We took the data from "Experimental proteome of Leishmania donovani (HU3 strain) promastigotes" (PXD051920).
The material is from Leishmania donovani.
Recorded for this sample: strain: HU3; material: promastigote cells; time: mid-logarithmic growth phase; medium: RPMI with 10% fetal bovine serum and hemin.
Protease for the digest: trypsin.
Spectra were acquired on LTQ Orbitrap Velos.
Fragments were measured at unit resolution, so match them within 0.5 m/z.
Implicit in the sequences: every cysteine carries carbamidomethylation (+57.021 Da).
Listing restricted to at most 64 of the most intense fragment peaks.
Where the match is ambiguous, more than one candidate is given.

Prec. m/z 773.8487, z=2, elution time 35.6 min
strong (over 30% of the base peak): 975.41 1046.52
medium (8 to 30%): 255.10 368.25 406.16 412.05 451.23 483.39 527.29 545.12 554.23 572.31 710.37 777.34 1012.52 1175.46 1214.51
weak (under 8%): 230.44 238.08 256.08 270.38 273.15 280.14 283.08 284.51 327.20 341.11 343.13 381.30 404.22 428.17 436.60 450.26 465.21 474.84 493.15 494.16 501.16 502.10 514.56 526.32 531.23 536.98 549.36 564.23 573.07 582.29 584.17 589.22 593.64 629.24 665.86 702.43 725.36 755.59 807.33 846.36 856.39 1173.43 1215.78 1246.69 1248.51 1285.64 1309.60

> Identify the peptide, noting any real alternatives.
SAAAAEAPADQACADK (confidence 99%)

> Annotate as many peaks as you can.
493.15 -> y4+, 564.23 -> y5+, 807.33 -> y7+, 975.41 -> y9+, 1046.52 -> y10+, 1175.46 -> y11+, 1246.69 -> y12+, 501.16 -> b6+, 572.31 -> b7+, 1214.51 -> b13+, 1285.64 -> b14+, 283.08 -> b4-H2O+, 554.23 -> b7-H2O+, 273.15 -> a4+

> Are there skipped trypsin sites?
No site was missed.

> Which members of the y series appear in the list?
y4, y5, y7, y9, y10, y11 and y12.

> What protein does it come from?
Uncharacterized protein (CGC21_11725, A0A3Q8IJY9), residues 316 to 331 (not unique: other genes encoding it, 2).

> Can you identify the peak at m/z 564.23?
At m/z 564.23: y5+, corresponding to the last 5 residues (ACADK), charge 1+.